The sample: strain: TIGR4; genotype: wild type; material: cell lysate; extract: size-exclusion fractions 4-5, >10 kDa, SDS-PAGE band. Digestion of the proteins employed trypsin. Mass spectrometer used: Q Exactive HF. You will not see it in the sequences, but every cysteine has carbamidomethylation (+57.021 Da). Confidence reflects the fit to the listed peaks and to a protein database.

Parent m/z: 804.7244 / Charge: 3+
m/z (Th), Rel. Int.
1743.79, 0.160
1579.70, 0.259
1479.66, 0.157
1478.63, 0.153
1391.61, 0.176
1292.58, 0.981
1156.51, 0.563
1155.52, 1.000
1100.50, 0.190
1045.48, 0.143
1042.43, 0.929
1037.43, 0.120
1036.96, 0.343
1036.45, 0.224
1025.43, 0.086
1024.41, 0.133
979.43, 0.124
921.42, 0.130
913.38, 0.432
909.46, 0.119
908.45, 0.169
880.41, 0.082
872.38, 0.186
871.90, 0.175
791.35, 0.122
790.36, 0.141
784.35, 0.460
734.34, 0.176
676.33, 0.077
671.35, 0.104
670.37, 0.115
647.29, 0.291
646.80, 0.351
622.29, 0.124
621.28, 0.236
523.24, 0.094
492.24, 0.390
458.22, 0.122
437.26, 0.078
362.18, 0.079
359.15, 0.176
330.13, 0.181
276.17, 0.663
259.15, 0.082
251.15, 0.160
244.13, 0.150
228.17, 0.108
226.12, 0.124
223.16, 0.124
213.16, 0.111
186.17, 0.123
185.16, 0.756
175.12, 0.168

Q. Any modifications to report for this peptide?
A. No, nothing to report.

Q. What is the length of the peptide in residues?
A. Its length is 20 residues.

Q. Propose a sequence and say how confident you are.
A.
- LVKDDVYTSVHLEEYESETR (0.99)

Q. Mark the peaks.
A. 175.12 y1, 276.17 y2, 492.24 y4, 621.28 y5, 784.35 y6, 913.38 y7, 1042.43 y8, 1155.52 y9, 1292.58 y10, 1579.70 y13, 790.36 y13^2+, 871.90 y14^2+, 921.42 y15^2+, 1036.45 y17^2+, 1100.50 y18^2+, 213.16 b2, 670.37 b6, 1024.41 y8-H2O, 185.16 a2, 228.17 internal VK, 244.13 internal KD, 251.15 internal HL, 330.13 internal DDV, 359.15 internal KDD, 458.22 internal VKDD, 186.17 a2 isotope, 1036.96 y17^2+ isotope

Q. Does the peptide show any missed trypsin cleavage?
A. Yes; the enzyme missed 1, after K3.